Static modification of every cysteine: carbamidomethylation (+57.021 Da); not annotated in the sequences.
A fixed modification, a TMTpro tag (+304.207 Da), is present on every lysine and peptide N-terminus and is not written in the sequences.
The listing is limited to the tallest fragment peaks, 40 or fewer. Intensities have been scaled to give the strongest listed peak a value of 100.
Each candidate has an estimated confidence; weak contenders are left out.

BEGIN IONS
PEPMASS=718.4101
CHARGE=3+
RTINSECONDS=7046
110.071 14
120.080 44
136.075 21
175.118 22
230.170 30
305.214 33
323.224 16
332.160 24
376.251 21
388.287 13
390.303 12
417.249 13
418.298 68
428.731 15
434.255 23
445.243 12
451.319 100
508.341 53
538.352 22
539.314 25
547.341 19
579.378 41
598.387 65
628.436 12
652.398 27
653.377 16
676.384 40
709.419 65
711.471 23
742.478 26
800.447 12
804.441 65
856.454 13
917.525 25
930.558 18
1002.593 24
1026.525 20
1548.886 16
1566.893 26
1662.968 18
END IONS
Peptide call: AYLGM(ox)STLGDLIFK
Certainty: 0.99
PTMs: oxidation on M5; Calculated mass: 2152.2099 Da; Precursor mass error: -0.7 ppm; Backbone bonds with an ion: 8 of 13; Organism: Mus musculus; Neutral mass: 2152.208 Da; Residues whose order the peaks leave open: S6-L11
Peak assignments: [(451.319, "y1"), (598.387, "y2"), (711.471, "y3"), (376.251, "b1"), (539.314, "b2"), (652.398, "b3"), (709.419, "b4"), (856.454, "b5"), (1026.525, "b7-18"), (120.080, "F immonium"), (136.075, "Y immonium"), (305.214, "cleaved tag")]

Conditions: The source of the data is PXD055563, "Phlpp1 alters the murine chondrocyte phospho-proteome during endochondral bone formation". Source species: Mus musculus. Enzyme: trypsin. For these measurements the instrument was Orbitrap Fusion Lumos.